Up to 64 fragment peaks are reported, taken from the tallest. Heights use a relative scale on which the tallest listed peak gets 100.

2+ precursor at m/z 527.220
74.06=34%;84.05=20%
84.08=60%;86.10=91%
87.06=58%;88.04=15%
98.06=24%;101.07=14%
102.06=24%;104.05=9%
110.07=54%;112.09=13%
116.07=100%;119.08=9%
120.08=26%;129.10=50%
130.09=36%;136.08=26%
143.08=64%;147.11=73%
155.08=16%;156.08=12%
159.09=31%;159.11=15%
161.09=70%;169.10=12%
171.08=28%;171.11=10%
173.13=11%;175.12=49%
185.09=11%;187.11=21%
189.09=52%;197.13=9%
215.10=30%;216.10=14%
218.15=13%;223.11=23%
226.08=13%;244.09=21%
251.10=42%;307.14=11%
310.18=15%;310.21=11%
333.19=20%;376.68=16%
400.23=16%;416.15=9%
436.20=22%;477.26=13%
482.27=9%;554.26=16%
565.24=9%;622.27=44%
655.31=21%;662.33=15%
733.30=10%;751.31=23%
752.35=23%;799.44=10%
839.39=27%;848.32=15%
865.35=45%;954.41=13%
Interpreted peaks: 147.11 is y1 | 161.09 is a2 | 84.08 is immonium K-17 | 87.06 is immonium N | 189.09 is b2 | 129.10 is y1-18 | 865.35 is y7 | 622.27 is y5 | 130.09 is y1-17 | 74.06 is immonium T | 159.09 is immonium W | 171.08 is b2-18 | 102.06 is immonium E | 751.31 is y6 | 436.20 is y3 | 333.19 is y2 | 84.05 is immonium E-18 | 848.32 is y7-17 | 733.30 is y6-18 | 565.24 is y4
Likeliest peptide: STNEGECWK
ID confidence: 0.99
Modifications: none; Calculated mass: 1052.4233 Da; Matched intensity: 42%; Measured neutral mass: 1052.425 Da; Order not fixed by the main ion series: S1-T2

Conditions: Digestion protease: trypsin. Spectra were acquired by HCD fragmentation.